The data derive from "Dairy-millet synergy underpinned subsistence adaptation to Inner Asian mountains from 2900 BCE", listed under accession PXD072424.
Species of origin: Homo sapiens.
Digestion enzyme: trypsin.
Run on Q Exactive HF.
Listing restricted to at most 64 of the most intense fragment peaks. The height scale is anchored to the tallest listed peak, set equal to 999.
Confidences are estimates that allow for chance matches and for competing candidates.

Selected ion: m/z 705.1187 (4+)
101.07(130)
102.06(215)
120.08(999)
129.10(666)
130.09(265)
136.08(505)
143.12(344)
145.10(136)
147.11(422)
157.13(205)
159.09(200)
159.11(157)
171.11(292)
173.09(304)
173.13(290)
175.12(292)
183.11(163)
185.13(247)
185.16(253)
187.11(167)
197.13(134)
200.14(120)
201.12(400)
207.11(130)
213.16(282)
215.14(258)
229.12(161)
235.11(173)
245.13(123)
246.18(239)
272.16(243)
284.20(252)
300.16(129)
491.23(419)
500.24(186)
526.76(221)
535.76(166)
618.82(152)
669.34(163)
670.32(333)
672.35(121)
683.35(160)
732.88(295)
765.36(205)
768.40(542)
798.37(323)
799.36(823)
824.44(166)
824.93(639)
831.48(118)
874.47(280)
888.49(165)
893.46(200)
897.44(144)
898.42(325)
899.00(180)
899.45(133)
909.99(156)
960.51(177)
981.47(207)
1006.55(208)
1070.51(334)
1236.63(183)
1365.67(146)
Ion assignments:
imm(E): 102.06
y1-H2O: 129.10
y1-NH3: 130.09
AV-CO internal: 143.12
TA-CO internal: 145.10
y1: 147.11
LA-CO internal: 157.13
a2: 159.11
AV internal: 171.11
TA internal: 173.09
y3^2: 173.13
VT-H2O internal: 183.11
LA internal: 185.13
VL-CO internal: 185.16
b2: 187.11
VT internal: 201.12
VL internal: 213.16
EV internal: 229.12
y2: 246.18
VTA internal: 272.16
AVL internal: 284.20
AVQ[+0.9840] internal: 300.16
b9-H2O^2: 491.23
b9^2: 500.24
b10-H2O^2: 526.76
b10^2: 535.76
y10^2: 618.82
b6: 670.32
y11^2: 683.35
y12^2: 732.88
y6: 765.36
y13^2: 768.40
b7: 799.36
y14^2: 824.93
y15^2: 874.47
y7: 893.46
b17-H2O^2: 897.44
b8: 898.42
y16^2: 909.99
y17^2: 960.51
b9-H2O: 981.47
y8: 1006.55
b10: 1070.51
y10: 1236.63
y11: 1365.67
Peptide: SVRPN[+0.9840]DEVTAVLAVQ[+0.9840]TELKEC[+57.0215]MVVK (fairly confident, 90%)
Elemental formula: C120H205N31O42S2; Calculated monoisotopic mass: 2816.4300 Da; Precursor error: +5.6 ppm; Cleavages seen: 17 of 24; Source protein: Prolactin-inducible protein (PIP, P12273); Protein positions: 45-69; Neutral mass: 2816.446 Da